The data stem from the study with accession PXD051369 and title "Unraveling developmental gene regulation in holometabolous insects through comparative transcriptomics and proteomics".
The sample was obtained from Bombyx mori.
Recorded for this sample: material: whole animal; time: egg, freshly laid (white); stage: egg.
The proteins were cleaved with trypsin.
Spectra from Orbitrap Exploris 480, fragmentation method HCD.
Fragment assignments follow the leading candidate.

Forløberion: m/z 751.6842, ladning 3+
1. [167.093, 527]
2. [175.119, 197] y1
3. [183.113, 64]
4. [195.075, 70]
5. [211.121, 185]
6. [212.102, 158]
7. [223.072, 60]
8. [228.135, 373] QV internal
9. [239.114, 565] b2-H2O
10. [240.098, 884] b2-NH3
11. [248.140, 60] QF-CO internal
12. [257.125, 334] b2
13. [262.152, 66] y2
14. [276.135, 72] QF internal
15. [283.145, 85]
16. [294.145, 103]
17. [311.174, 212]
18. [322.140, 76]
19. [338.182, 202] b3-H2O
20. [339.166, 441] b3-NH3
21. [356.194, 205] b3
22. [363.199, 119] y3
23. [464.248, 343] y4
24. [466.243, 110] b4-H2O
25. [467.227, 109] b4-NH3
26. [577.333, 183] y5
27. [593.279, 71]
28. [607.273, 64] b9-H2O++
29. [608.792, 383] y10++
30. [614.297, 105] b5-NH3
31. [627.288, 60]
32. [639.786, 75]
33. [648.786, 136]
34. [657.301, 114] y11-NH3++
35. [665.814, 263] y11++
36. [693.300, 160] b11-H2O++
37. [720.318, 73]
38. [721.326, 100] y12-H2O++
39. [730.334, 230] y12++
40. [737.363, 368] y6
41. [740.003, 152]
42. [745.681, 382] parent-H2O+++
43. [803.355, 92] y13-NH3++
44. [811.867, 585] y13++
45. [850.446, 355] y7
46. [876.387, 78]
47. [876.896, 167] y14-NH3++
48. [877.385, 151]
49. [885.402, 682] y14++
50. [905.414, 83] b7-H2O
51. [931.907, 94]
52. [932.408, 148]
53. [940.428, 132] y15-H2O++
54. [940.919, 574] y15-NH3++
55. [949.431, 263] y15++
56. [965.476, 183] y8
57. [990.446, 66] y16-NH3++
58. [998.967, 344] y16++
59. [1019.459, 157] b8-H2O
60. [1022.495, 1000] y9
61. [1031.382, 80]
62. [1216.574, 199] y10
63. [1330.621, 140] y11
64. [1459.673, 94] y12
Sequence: QQVQFYENH[+57.0215]GDIC[+57.0215]ITTSR
Conf.: probable
Next best: -
Modified residues: carbamidomethylation on H9 and carbamidomethylation on C13 | Formula: C95H145N29O33S | Monoisotopic mass: 2252.0280 Da | Precursor mass error: +1.2 ppm | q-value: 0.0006 | Neutral mass: 2252.031 Da | Residues whose order the peaks leave open: none